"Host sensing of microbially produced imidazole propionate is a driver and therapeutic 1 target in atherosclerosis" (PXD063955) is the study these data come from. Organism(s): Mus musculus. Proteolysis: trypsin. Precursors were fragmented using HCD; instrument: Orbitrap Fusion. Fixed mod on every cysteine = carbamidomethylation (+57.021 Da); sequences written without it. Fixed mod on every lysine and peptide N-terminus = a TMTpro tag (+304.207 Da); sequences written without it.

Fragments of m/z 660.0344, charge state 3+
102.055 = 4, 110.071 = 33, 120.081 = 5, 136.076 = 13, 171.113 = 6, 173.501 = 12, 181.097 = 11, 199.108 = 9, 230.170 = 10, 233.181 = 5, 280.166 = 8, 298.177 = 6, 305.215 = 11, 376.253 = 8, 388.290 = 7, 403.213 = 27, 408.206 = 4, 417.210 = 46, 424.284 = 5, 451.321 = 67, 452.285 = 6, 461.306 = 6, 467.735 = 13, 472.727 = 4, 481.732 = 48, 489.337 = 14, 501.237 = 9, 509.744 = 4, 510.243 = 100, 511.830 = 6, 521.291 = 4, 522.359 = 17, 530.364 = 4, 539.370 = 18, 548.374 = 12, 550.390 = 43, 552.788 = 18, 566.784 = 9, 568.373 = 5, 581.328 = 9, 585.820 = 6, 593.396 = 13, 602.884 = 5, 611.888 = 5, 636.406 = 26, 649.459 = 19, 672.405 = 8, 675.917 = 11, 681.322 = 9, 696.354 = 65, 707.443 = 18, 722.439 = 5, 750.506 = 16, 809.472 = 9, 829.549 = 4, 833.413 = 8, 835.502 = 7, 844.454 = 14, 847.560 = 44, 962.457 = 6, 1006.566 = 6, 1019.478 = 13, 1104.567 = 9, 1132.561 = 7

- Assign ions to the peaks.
  451.321 -> y1, 636.406 -> b3, 707.443 -> b4, 522.359 -> y2, 489.337 -> b2, 136.076 -> Y immonium, 593.396 -> y3, 305.215 -> cleaved tag, 809.472 -> y5, 376.253 -> b1, 835.502 -> b5, 1006.566 -> b7, 120.081 -> F immonium, 722.439 -> y4, 102.055 -> E immonium

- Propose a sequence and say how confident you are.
  ALFAQGNYSEAAK, 99%

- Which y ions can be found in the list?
  y1, y2, y3, y4 and y5.